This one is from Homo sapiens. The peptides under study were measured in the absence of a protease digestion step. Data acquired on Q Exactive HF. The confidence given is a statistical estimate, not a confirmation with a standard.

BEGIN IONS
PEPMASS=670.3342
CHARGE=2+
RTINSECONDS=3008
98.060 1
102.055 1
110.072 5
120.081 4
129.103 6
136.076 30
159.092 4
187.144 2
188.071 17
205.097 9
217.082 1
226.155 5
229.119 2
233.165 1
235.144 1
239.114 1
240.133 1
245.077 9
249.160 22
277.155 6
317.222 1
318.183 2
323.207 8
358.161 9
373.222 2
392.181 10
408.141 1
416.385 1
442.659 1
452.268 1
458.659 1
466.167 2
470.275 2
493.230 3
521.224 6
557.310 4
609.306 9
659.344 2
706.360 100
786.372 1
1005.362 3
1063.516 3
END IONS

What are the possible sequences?
YLDEIPPKFSM, probability 99%

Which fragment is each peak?
- y6, 706.360
- imm Y, 136.076
- a2, 249.160
- b3, 392.181
- int. DE, 245.077
- y5, 609.306
- int. LDE, 358.161
- int. PPK, 323.207
- b4, 521.224
- b2, 277.155
- int. PK, 226.155
- int. PPKFS, 557.310
- imm F, 120.081
- a4, 493.230
- y9, 1063.516
- int. PPKF, 470.275
- int. LD, 229.119
- int. PKF, 373.222
- int. DE-CO, 217.082
- imm E, 102.055

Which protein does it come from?
Tumor-associated calcium signal transducer 2 (TACSTD2, P09758), residues 260 to 270.

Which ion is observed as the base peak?
Ion: y6. m/z: 706.360. Corresponds to the last 6 residues (PPKFSM), charge 1+.

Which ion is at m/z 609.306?
mz=609.306; ion=y5; description=the last 5 residues (PKFSM), charge 1+

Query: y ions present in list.
y5, y6 and y9.